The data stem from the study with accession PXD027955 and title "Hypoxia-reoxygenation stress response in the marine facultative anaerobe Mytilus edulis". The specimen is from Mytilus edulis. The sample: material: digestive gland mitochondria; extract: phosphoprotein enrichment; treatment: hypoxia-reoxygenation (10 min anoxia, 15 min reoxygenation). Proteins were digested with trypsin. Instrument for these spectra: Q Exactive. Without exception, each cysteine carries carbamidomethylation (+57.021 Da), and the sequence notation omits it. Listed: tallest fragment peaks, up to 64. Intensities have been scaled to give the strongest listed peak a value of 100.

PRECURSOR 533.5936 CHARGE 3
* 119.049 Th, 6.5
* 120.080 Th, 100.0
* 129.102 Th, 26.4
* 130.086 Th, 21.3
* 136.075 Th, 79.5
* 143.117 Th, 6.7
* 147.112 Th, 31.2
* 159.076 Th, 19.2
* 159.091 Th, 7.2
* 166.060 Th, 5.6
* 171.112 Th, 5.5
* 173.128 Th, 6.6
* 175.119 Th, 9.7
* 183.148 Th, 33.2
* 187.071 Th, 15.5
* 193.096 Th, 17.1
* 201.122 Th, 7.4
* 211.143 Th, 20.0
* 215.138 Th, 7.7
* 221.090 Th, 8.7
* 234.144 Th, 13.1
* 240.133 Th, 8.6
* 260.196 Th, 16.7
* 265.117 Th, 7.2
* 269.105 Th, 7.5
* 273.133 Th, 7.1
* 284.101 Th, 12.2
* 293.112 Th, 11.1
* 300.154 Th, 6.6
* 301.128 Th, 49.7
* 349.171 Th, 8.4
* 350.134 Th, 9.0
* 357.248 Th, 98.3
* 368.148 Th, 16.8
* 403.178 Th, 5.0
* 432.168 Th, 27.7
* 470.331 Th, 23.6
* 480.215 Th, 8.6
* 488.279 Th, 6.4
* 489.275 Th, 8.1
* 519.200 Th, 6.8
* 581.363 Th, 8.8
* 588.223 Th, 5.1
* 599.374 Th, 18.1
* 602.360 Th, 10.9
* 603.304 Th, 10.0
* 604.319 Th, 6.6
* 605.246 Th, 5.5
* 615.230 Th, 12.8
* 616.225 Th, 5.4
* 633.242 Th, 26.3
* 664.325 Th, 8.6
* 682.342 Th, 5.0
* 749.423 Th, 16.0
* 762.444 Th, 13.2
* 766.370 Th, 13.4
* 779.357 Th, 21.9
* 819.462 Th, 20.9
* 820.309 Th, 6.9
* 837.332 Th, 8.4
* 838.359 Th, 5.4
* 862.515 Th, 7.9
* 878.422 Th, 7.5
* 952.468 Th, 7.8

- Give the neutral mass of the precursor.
  From (m/z − 1.00728) × 3 we get 1597.759 Da.

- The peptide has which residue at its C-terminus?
  Lysine [K].

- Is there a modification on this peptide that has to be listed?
  No, nothing to report.

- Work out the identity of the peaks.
  147.112 = y1, 260.196 = y2, 357.248 = y3, 470.331 = y4, 599.374 = y5, 762.444 = y6, 819.462 = y7, 301.128 = b2, 432.168 = b3, 519.200 = b4, 633.242 = b5, 837.332 = b7, 129.102 = y1-H2O, 130.086 = y1-NH3, 581.363 = y5-H2O, 615.230 = b5-H2O, 820.309 = b7-NH3, 273.133 = a2, 605.246 = a5, 183.148 = IP-CO internal, 193.096 = GY-CO internal, 211.143 = IP internal, 221.090 = GY internal, 265.117 = YE-CO internal, 269.105 = HM internal, 293.112 = YE internal, 350.134 = GYE internal, 120.080 = F immonium, 136.075 = Y immonium

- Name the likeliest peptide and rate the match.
  YHMSNFGYEIPIK
ID confidence: 99%

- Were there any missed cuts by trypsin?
  No missed cleavages.

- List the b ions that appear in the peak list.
  b2, b3, b4, b5 and b7.